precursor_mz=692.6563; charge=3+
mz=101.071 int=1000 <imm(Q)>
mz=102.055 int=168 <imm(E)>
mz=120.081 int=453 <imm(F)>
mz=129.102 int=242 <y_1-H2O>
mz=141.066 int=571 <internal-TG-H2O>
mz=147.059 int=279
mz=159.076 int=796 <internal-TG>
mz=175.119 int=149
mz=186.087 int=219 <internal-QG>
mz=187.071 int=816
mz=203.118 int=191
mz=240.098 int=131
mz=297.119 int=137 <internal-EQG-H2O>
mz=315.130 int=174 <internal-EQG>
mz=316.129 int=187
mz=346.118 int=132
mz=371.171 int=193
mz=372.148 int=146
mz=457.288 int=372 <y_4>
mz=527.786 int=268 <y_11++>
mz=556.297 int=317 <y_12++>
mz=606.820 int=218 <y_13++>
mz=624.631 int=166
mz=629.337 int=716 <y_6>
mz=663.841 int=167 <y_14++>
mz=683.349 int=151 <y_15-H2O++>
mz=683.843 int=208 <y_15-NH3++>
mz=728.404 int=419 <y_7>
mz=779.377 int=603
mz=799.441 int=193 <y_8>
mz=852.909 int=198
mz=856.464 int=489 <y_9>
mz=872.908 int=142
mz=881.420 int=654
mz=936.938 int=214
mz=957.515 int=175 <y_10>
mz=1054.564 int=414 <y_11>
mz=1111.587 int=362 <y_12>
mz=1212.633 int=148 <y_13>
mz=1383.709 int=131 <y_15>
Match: (carb)-GEQGFMGNTGPTGAVGDRGPK
Certainty: 0.99
Also possible: none
Chemical formula: C85H134N28O31S
Matched intensity: 67%
Bonds covered: 11 of 20
Source protein: Collagen alpha-2(IV) chain (COL4A2, P08572)
Location: 1350-1370

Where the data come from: The analysed material came from Homo sapiens. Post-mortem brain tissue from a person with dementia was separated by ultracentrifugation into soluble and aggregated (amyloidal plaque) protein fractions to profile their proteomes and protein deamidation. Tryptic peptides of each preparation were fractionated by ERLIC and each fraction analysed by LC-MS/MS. Experimental condition: run type: fraction series; material: post-mortem brain tissue; clinical group: dementia; fraction: ERLIC fraction 07. Proteins were cut into peptides with trypsin. Fragmentation = HCD.